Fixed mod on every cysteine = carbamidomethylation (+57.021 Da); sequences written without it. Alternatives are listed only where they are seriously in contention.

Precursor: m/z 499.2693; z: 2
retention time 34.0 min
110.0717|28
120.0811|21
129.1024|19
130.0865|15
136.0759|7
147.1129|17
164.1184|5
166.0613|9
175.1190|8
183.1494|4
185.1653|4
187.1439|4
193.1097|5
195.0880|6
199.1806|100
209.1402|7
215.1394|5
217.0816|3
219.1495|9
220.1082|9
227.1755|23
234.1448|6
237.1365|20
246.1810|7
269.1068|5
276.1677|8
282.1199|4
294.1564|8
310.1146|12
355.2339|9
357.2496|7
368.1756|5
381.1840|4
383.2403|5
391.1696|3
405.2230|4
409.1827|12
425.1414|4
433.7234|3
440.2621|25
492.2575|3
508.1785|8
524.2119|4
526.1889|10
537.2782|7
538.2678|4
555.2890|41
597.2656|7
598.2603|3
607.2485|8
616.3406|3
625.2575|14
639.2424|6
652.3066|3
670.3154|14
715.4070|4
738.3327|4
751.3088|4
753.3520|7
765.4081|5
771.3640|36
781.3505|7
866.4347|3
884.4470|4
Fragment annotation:
m/z 147.1129: y1
m/z 246.1810: y2
m/z 383.2403: y3
m/z 440.2621: y4
m/z 555.2890: y5
m/z 670.3154: y6
m/z 771.3640: y7
m/z 884.4470: y8
m/z 227.1755: b2
m/z 129.1024: y1-H2O
m/z 130.0865: y1-NH3
m/z 538.2678: y5-NH3
m/z 652.3066: y6-H2O
m/z 753.3520: y7-H2O
m/z 866.4347: y8-H2O
m/z 433.7234: y8-H2O(2+)
m/z 199.1806: a2
m/z 187.1439: int. LT-CO
m/z 195.0880: int. GH
m/z 209.1402: int. HV-CO
m/z 215.1394: int. LT
m/z 217.0816: int. TD
m/z 237.1365: int. HV
m/z 294.1564: int. GHV
m/z 310.1146: int. N[Deamidated]GH
m/z 409.1827: int. N[Deamidated]GHV
m/z 425.1414: int. DN[Deamidated]GH
m/z 110.0717: immonium H
Putative IDs: {"LLTDN[Deamidated]GHVK": "99%"}
Cleavages seen: 8 of 8
Organism: Homo sapiens
Neutral mass: 996.524 Da

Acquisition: Sample source (organism): Homo sapiens. These are HCD spectra.